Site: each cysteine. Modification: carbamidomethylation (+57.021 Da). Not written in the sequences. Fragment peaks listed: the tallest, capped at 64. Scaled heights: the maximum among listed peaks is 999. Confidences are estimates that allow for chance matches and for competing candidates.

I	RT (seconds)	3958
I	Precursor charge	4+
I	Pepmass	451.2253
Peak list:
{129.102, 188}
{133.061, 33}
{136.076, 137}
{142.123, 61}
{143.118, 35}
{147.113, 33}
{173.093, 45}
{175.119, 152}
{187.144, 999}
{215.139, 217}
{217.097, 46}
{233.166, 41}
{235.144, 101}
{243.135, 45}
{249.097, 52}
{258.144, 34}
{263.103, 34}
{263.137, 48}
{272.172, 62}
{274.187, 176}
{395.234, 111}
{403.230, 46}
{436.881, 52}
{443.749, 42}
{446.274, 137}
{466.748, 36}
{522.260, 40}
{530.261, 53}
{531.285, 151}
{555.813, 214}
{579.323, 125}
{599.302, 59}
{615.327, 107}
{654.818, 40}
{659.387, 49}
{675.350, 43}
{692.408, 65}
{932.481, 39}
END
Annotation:
- 175.119: y1
- 274.187: y2
- 403.230: y3
- 531.285: y4
- 659.387: y5
- 932.481: y8
- 466.748: y8²⁺
- 599.302: y10²⁺
- 215.139: b2
- 522.260: y9-NH3²⁺
- 654.818: y11-NH3²⁺
- 187.144: a2
- 263.103: int(FD)
Peptide call: TIFDQHQGTDKQEVR - secure, 99%
Molecular formula: C76H120N24O27
Calculated monoisotopic mass: 1800.8755 Da
Bonds covered: 8 of 14
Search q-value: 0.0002
Protein: Uncharacterized helicase C28H8.3 (C28H8.3, Q09475)
Measured neutral mass: 1800.872 Da

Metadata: The origin of the sample is Caenorhabditis elegans. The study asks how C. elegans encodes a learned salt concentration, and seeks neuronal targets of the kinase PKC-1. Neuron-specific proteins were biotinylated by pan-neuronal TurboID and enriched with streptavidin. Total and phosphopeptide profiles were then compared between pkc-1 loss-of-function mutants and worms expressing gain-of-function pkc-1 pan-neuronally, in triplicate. Young adult worms sonicated in PTS buffer; biotinylated proteins enriched on streptavidin agarose; reduced, alkylated, trypsin digested, detergent removed, C18 desalted. Sample conditions: material: whole animals, neuronal proteins labelled by TurboID; genotype: pkc-1(nj3) loss of function; pan-neuronal TurboID; time: young adult; extract: streptavidin-enriched proteins, total peptides. Digest: trypsin. Acquisition details: instrument Q Exactive HF, fragmentation HCD.